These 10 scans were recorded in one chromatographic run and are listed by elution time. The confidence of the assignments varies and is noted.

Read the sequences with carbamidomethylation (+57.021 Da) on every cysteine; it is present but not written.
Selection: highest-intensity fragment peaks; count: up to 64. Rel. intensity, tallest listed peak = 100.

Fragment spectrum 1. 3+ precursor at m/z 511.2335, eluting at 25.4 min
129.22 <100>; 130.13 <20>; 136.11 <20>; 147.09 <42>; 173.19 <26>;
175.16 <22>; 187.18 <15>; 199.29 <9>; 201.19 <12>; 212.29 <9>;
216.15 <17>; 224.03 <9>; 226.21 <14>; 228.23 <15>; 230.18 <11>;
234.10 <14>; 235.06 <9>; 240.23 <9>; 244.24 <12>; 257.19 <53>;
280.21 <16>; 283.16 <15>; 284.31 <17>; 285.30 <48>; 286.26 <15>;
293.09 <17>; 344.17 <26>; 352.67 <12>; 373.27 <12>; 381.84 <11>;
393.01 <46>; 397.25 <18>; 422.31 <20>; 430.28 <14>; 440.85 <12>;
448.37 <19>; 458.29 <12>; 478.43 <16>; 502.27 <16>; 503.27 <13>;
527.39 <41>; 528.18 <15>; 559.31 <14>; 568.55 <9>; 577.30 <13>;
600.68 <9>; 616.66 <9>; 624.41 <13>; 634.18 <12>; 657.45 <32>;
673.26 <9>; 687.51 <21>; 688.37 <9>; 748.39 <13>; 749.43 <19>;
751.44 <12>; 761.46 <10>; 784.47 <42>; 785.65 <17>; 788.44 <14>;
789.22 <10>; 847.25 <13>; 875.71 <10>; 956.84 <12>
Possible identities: no reliable match
Precursor neutral mass: 1530.679 Da

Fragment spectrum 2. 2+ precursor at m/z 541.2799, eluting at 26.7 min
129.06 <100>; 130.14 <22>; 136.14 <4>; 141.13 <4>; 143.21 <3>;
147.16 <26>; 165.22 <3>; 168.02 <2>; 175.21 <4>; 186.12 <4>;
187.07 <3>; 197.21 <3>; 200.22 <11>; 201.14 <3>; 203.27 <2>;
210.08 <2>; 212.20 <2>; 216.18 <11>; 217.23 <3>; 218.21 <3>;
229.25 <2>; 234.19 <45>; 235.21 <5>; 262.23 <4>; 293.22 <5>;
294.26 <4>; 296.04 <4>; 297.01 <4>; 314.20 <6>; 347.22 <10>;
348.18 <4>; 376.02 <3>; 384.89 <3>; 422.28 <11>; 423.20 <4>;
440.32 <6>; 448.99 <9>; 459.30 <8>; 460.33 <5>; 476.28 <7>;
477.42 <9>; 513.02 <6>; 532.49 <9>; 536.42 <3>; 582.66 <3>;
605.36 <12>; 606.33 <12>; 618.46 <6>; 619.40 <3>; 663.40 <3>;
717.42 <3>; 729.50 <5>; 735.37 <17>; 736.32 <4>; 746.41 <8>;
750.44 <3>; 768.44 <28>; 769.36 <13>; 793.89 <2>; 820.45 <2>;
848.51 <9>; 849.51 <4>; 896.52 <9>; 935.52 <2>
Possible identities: no peptide assigned
Precursor neutral mass: 1080.545 Da

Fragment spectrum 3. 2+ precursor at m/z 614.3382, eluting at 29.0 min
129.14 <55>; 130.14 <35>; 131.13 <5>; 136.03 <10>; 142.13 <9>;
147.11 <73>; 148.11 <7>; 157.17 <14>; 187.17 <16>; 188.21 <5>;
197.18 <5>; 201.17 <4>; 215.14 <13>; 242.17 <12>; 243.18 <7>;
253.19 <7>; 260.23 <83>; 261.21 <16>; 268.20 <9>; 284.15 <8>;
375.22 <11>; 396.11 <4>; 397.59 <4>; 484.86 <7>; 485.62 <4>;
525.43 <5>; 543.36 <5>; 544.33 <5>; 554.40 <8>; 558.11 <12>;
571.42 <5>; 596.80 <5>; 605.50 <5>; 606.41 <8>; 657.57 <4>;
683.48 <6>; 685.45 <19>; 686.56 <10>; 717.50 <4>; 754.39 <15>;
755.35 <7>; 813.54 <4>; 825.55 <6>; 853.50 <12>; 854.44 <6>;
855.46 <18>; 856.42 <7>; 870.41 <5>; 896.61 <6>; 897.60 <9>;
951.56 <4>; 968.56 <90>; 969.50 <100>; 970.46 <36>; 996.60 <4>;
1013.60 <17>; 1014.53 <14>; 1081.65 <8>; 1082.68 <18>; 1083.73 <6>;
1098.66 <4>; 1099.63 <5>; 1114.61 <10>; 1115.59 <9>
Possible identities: unassigned
Precursor neutral mass: 1226.662 Da

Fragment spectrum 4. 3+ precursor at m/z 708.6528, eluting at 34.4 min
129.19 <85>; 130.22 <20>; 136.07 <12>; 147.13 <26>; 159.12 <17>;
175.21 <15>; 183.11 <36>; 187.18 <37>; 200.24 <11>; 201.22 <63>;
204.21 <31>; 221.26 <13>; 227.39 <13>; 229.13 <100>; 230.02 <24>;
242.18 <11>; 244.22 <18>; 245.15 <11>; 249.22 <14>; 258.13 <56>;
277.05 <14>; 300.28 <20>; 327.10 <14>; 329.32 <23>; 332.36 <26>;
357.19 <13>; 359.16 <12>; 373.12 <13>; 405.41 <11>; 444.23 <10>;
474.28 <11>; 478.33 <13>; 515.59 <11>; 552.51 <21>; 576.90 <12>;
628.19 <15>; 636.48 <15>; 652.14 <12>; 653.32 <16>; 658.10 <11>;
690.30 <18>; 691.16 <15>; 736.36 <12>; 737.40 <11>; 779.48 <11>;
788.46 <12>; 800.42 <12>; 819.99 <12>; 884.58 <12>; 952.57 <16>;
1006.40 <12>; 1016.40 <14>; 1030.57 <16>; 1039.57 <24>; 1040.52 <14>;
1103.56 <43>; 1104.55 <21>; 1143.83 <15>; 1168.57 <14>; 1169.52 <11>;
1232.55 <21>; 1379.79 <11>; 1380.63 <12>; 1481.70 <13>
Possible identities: unidentified
Precursor neutral mass: 2122.937 Da

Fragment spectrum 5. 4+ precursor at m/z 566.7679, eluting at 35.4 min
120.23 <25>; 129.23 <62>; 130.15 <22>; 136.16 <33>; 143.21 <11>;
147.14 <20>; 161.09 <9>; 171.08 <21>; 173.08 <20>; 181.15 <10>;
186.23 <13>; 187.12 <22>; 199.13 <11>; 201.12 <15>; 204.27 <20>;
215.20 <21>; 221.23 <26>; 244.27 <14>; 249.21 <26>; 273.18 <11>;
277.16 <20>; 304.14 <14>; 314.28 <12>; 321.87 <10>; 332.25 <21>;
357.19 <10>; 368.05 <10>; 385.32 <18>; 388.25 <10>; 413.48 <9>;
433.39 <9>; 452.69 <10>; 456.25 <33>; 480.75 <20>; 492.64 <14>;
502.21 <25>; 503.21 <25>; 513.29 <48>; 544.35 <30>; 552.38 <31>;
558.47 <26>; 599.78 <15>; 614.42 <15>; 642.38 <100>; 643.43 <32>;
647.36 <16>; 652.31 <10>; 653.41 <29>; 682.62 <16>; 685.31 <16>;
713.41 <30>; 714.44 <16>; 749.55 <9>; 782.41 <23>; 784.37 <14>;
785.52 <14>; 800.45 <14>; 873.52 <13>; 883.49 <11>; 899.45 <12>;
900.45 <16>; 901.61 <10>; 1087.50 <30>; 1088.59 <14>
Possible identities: unidentified
Precursor neutral mass: 2263.042 Da

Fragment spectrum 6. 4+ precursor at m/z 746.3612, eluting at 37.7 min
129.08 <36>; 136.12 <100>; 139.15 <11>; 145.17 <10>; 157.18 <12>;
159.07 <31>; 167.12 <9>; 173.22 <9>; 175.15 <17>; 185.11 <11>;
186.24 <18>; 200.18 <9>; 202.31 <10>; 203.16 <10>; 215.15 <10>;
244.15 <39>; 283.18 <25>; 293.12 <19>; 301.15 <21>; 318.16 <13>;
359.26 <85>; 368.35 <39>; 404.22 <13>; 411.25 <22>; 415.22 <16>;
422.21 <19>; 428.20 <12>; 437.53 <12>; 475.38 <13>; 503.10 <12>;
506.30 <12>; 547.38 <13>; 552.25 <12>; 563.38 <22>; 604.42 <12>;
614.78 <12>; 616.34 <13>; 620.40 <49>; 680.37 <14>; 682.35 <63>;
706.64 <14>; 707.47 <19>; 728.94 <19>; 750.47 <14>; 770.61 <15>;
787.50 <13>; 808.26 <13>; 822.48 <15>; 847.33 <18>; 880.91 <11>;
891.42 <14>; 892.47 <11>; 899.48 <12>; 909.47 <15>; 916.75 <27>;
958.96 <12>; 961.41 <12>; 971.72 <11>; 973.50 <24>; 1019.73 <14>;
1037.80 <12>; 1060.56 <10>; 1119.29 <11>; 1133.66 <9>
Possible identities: {"YEEVSKQNKE(me)NHIFALESDSGGFSPR": "tentative", "YEEVSKQNK(me)ENHIFALESDSGGFSPR": "doubtful", "YEEVSK(me)QNKENHIFALESDSGGFSPR": "doubtful"}
The site of the modification is ambiguous.
Precursor neutral mass: 2981.416 Da
Fragment assignments, assuming the first: 136.12 (imm Y), 359.26 (y3+), 682.35 (b11++), 620.40 (y6+), 916.75 (b15++), 563.38 (y5+), 293.12 (b2+), 422.21 (b3+), 707.47 (y7+), 175.15 (y1+), 822.48 (y8+), 909.47 (y9+), 891.42 (y9-H2O+), 404.22 (b3-H2O+), 157.18 (y1-H2O+), 506.30 (y4+), 1037.80 (b17++), 880.91 (b14++)

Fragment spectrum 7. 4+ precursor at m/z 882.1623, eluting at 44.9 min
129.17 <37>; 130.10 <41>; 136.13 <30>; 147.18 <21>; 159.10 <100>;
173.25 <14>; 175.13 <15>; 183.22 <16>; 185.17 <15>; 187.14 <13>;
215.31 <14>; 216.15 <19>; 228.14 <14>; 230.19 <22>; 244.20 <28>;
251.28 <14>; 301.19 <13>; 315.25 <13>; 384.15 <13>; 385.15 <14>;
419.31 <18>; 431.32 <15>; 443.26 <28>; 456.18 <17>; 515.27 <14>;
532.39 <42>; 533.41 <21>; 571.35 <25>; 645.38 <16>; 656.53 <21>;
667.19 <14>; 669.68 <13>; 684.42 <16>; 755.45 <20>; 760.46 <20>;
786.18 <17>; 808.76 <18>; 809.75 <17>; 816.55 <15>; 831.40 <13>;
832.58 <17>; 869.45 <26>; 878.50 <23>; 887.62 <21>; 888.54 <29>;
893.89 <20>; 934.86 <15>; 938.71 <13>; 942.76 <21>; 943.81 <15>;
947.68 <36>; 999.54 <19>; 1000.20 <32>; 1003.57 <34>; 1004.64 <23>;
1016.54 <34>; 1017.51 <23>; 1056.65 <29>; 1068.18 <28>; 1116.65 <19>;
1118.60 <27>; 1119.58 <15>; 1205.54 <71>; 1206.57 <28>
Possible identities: {"NRGDQLANFKQGN(deam)GDYGGIAGWSDDGADITNAVK": "fairly confident", "NRGDQLANFKQ(deam)GNGDYGGIAGWSDDGADITNAVK": "doubtful"}
The site of the modification is ambiguous.
Elemental formula: C149H225N45O55 | Bonds covered: 17 of 33 | Precursor neutral mass: 3524.620 Da
Fragment assignments, assuming the first: 159.10 (imm W), 1205.54 (y12+), 532.39 (y5+), 130.10 (y1-NH3+), 129.17 (y1-H2O+), 947.68 (b18++), 1003.57 (y10+), 1016.54 (b9+), 136.13 (imm Y), 888.54 (y9+), 443.26 (b4+), 1206.57 (y12+ isotope), 1068.18 (b21++), 1118.60 (y11+), 869.45 (b8+), 571.35 (b5+), 1004.64 (y10+ isotope), 1017.51 (b9+ isotope), 147.18 (y1+), 755.45 (b7+), 760.46 (y7+), 1116.65 (a10+), 999.54 (b9-NH3+), 216.15 (y4++), 684.42 (b6+), 645.38 (y6+), 1119.58 (y11+ isotope), 431.32 (y4+), 938.71 (b18-H2O++)

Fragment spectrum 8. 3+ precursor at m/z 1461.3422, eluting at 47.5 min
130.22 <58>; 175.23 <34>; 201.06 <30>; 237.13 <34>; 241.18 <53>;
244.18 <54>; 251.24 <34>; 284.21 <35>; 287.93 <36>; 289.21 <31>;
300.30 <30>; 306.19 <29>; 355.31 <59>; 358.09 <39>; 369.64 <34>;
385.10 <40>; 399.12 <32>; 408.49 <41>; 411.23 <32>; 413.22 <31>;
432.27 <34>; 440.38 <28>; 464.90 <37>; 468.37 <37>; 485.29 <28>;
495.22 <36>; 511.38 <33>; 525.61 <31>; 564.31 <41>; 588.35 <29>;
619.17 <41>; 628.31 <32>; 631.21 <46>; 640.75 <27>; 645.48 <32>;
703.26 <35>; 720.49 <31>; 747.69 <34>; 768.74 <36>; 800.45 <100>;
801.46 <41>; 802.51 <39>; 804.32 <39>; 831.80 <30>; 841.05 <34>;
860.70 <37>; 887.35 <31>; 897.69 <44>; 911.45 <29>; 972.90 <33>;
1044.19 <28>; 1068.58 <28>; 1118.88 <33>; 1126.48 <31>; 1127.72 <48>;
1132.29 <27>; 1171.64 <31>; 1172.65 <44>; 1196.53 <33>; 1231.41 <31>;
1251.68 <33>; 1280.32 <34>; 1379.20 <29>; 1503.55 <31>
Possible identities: not identified
Precursor neutral mass: 4381.005 Da

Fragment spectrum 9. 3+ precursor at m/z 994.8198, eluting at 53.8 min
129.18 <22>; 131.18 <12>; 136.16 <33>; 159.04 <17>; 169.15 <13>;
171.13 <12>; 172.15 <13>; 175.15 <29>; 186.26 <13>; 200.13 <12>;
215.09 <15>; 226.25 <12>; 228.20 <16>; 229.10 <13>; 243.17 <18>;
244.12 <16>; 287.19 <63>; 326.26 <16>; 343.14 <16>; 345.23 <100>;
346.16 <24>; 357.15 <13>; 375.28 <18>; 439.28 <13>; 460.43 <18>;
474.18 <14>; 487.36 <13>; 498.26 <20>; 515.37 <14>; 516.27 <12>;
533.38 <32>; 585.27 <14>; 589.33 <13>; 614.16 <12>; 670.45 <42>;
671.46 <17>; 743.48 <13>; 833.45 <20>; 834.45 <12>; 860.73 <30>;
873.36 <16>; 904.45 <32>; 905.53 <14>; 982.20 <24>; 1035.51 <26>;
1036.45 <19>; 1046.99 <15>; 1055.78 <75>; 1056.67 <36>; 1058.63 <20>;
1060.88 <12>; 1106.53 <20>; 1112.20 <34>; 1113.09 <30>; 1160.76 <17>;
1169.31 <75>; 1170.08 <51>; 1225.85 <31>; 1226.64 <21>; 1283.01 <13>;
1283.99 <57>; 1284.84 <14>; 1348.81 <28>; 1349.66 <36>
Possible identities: {"LNDWDLYSLDTCSGLGNRVVKSSHDK selected as M+3": "fairly confident"}
Elemental formula: C127H199N37O44S | Bonds covered: 9 of 25 | Precursor neutral mass: 2981.438 Da (M+3 peak)
Fragment assignments: 1055.78 (y9+), 287.19 (y5++), 670.45 (y12++), 1056.67 (y9+ isotope), 1112.20 (y20++), 136.16 (imm Y), 1225.85 (y22++), 129.18 (y1-H2O+), 159.04 (imm W), 228.20 (b2+), 326.26 (b3-NH3+), 873.36 (y16++), 343.14 (b3+), 614.16 (y11++), 200.13 (a2+ or y3++)

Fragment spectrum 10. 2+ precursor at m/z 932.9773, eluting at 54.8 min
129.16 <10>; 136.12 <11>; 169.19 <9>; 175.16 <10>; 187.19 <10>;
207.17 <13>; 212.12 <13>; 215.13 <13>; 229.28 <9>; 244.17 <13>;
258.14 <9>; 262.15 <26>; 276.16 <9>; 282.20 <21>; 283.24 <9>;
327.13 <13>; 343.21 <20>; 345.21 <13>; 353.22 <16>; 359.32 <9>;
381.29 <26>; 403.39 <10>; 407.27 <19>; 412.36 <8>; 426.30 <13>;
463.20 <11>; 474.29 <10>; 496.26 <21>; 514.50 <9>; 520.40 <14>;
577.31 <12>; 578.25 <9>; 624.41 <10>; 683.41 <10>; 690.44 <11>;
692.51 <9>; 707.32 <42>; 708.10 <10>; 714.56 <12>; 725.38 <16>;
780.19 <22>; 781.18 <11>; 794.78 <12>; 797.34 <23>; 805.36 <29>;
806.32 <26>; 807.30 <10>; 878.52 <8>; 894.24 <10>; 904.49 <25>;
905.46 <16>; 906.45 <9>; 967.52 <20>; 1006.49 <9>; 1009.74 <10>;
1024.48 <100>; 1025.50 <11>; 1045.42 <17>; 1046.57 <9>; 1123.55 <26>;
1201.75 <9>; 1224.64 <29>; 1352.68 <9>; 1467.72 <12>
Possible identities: no peptide assigned
Precursor neutral mass: 1863.940 Da

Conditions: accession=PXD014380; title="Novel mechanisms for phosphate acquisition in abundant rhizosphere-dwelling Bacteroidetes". The material is from Flavobacterium sp. 316. Cultures in Minimal A medium (glucose) with 1.4 mM or 50 µM KH2PO4, harvested mid-exponential (~18 h); tryptic peptides, nanoLC reversed phase C18 (PepMap), Orbitrap Fusion, HCD with ion trap MS2, label-free quantification (MaxQuant). Conditions of this sample: strain: DSM2064 (UW101); treatment: phosphate replete; dose: 1.4 mM KH2PO4; medium: Minimal A medium with glucose. Digestion of the proteins employed trypsin. Instrument of acquisition: Orbitrap Fusion ETD. Fragments were measured at unit resolution, so match them within 0.5 m/z.